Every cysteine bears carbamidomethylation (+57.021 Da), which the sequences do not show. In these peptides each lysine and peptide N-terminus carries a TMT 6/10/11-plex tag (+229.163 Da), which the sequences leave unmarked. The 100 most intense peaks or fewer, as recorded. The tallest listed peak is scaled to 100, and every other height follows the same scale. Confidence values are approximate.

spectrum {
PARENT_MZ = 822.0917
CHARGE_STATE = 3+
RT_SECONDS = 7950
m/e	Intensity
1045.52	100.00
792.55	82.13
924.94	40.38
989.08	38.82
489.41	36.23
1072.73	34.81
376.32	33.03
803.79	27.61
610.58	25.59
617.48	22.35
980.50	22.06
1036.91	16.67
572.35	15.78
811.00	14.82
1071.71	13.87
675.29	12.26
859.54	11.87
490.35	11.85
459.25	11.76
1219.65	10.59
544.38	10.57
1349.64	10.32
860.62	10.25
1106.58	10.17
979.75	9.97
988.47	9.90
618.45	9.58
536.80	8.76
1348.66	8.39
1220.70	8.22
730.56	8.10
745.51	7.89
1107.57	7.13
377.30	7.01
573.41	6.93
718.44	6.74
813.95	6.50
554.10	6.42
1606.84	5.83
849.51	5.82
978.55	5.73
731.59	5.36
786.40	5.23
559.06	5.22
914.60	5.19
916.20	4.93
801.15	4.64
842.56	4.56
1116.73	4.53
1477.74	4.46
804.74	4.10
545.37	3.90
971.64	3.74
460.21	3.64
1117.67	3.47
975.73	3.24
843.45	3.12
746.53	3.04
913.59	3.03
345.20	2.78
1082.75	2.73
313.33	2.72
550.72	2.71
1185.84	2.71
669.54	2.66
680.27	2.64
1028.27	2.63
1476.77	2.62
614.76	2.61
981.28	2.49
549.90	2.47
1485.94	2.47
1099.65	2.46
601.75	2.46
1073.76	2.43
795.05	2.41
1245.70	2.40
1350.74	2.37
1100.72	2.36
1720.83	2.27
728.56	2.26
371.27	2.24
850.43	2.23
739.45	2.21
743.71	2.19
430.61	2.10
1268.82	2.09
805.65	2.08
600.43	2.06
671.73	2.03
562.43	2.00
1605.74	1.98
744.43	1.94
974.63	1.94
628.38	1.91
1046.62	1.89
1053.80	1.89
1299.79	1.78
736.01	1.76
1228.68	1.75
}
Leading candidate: LCSQMEQLEQENQQLK
Confidence: 99%
Modified residues: only the fixed ones
Elemental formula: C97[13C]8H176N26[15N]2O35S2
Theoretical neutral mass: 2463.2503 Da
Matched intensity: 38%
Backbone bonds with an ion: 12 of 15
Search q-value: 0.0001
Protein match: GRIP1-associated protein 1 (GRIPAP1, Q4V328)
Protein positions: 103-118
Species: Homo sapiens
Measured neutral mass: 2463.253 Da
Assignments:
- y2, 489.41
- y1, 376.32
- b11 2+, 803.79
- b8 2+, 610.58
- y3, 617.48
- b3-H2O, 572.35
- b9 2+, 675.29
- y5, 859.54
- y2 M+1, 490.35
- b8, 1219.65
- b7, 1106.58
- b14-H2O 2+, 979.75
- b14 2+ or y6, 988.47
- y3 M+1, 618.45
- b9, 1348.66
- b8 M+1, 1220.70
- y4, 745.51
- b7 M+1, 1107.57
- y1 M+1, 377.30
- b3-H2O M+1, 573.41
- b4, 718.44
- b5, 849.51
- b6, 978.55
- y5-NH3, 842.56
- y7, 1116.73
- y6-NH3, 971.64
- y7 M+1, 1117.67
- y5-NH3 M+1, 843.45
- y4 M+1, 746.53
- b10, 1476.77
- y7-NH3, 1099.65
- y8, 1245.70
- y4-NH3, 728.56
- b5 M+1, 850.43
- y3-NH3, 600.43
- b11, 1605.74

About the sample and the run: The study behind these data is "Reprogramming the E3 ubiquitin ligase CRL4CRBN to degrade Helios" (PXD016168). This one is from Homo sapiens. Experimental condition: run type: fraction series; strain: Jurkat; material: cells; health: T-cell acute lymphoblastic leukemia cell line; time: 4 hours; tmt channels: vehicle (DMSO) x3, ALV1 1 µM, ALV2 1 µM; fraction: 21. Protease used: trypsin. Which instrument and fragmentation? Orbitrap Fusion Lumos and CID. The fragment scans are low resolution (about ±0.5 m/z).